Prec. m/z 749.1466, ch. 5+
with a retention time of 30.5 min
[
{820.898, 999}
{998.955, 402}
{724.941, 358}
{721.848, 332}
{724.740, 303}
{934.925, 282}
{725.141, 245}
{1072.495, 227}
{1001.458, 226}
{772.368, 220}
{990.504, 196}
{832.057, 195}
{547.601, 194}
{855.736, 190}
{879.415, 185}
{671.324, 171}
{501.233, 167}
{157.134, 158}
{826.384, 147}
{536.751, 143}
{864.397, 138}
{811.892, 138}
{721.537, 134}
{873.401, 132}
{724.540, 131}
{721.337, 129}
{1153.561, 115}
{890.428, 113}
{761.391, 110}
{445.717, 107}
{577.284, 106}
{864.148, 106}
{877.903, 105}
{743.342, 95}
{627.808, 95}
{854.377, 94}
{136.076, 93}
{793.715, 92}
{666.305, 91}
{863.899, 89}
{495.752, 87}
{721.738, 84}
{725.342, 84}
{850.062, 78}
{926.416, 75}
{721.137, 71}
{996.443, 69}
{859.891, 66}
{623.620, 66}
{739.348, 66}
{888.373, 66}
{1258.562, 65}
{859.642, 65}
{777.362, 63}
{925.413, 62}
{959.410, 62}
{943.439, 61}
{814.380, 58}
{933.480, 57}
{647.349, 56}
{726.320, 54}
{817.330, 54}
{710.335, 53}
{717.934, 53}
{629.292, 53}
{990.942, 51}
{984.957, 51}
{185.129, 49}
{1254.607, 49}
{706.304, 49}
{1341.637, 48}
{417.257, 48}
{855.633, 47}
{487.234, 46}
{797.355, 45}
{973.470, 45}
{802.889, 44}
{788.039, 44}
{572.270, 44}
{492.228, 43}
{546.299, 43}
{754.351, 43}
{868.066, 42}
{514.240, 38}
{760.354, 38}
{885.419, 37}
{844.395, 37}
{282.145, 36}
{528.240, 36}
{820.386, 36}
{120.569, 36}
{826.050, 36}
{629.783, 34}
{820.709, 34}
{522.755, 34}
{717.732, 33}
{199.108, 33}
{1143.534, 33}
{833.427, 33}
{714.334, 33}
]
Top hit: ALTEMPD[+57.0215]YQAADERPNNQPTTSTYGTANTENRK (very weak); else ALTE[+57.0215]MPDYQAADERPNNQPTTSTYGTANTENRK (very weak); else ALTEMPDYQAAD[+57.0215]ERPNNQPTTSTYGTANTENRK (very weak); else ALTEMPDYQAADE[+57.0215]RPNNQPTTSTYGTANTENRK (very weak)
Positional isomers that this scan does not fully resolve.
Observed mass: 3740.697 Da
Ion assignments (best match): 820.898 y_15^2; 721.848 y_13^2; 772.368 y_14^2; 990.504 y_9; 832.057 y_22^3; 547.601 y_15^3; 855.736 y_23^3; 879.415 y_24^3; 671.324 y_12^2; 157.134 a_2; 864.397 b_15-H2O^2; 811.892 y_15-H2O^2; 873.401 b_15^2; 1153.561 y_10; 761.391 y_6; 577.284 y_10^2; 627.808 y_11^2; 136.076 imm(Y); 793.715 y_21^3; 495.752 y_9^2; 933.480 y_8; 647.349 y_5; 185.129 b_2; 1254.607 y_11; 1341.637 y_12; 417.257 y_3; 487.234 y_9-NH3^2; 797.355 b_7-H2O; 973.470 y_9-NH3; 546.299 y_4; 199.108 int(PT)

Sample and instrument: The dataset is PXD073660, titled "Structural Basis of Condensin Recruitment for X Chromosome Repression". The sample is from Caenorhabditis elegans. Sample conditions: treatment: BS3 cross-linking; dose: 0.5 mM BS3; extract: in-gel trypsin digest of cross-linked bands. The proteins underwent trypsin digestion. The mass spectrometer was Orbitrap Ascend.